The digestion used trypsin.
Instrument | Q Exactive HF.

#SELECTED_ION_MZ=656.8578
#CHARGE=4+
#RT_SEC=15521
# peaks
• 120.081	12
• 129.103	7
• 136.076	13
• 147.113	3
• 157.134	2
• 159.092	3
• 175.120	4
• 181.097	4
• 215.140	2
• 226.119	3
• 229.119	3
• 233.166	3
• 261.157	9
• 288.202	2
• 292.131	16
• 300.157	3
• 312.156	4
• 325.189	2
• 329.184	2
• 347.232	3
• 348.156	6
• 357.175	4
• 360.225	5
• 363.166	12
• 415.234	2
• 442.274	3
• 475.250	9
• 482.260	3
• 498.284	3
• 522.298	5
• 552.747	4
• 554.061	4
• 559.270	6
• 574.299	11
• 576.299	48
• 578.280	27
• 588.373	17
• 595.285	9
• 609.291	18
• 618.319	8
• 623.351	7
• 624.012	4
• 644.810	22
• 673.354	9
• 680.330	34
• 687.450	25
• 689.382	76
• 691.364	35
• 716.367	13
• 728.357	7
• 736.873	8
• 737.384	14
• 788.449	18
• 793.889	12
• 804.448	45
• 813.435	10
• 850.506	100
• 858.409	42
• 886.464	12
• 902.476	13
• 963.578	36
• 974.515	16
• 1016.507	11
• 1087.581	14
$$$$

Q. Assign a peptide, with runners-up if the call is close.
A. YQAIAFKPFKDEVLDAVITDVNK
Confidence: 99%

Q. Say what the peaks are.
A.
* 120.081 = imm F
* 129.103 = y1-H2O+
* 136.076 = imm Y
* 147.113 = y1+
* 261.157 = y2+
* 292.131 = b2+
* 300.157 = internal-LDA
* 360.225 = y3+
* 363.166 = b3+
* 475.250 = y4+
* 559.270 = y5-NH3+
* 576.299 = y5+
* 689.382 = y6+
* 788.449 = y7+
* 804.448 = b7-H2O+
* 902.476 = b8-NH3+
* 974.515 = y9+

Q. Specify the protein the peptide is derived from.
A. DNA-directed RNA polymerase II RPB7 (BN1205_018570, B9PI55, Toxoplasma gondii), residues 72 to 94.

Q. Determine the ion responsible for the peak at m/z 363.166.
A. The peak at m/z 363.166 comes from b3+, that is, the first 3 residues (YQA), charge 1+.